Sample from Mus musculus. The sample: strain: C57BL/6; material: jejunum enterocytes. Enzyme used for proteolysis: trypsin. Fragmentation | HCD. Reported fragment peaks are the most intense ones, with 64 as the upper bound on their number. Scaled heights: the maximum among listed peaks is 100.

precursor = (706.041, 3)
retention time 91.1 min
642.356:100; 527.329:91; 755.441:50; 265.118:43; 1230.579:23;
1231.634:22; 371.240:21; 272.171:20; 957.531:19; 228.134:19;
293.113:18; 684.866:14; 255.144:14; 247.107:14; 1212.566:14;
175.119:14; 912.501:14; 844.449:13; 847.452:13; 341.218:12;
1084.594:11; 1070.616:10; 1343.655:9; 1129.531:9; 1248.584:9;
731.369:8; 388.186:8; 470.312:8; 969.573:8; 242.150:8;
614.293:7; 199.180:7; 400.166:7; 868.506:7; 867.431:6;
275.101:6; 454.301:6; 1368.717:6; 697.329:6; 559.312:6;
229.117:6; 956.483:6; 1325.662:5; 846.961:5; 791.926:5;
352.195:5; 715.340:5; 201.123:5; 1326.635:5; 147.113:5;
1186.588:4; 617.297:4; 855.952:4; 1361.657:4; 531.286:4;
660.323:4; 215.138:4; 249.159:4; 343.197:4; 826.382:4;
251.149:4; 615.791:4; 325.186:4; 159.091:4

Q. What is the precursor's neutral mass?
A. 2115.101 Da, i.e. (m/z − 1.00728) × 3.

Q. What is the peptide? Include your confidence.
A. {"EYLQTLHFDTLLDGVVPR": 0.99}

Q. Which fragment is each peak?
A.
mz,ion
175.119,y(1)
272.171,y(2)
371.240,y(3)
470.312,y(4)
527.329,y(5)
642.356,y(6)
755.441,y(7)
969.573,y(9)
1084.594,y(10)
1368.717,y(12)
684.866,y(12)²⁺
791.926,y(14)²⁺
855.952,y(15)²⁺
912.501,y(16)²⁺
293.113,b(2)
1248.584,b(10)
255.144,y(2)-NH3
846.961,y(15)-H2O²⁺
847.452,y(15)-NH3²⁺
275.101,b(2)-H2O
388.186,b(3)-H2O
617.297,b(5)-H2O
867.431,b(7)-H2O
1129.531,b(9)-H2O
1230.579,b(10)-H2O
615.791,b(10)-H2O²⁺
1343.655,b(11)-H2O
265.118,a(2)
201.123,int. LD-CO
215.138,int. TL
229.117,int. LD
242.150,int. LQ
251.149,int. LH
325.186,int. LQT-H2O
343.197,int. LQT
352.195,int. TLH
Apparently also in the isolation window: LNIIIIAEGAIDR/2 at m/z 705.92, with b(2) 228.134, b(3) 341.218, b(4) 454.301, y(5) 531.286, y(7) 731.369, y(8) 844.449, y(9) 957.531, y(10) 1070.616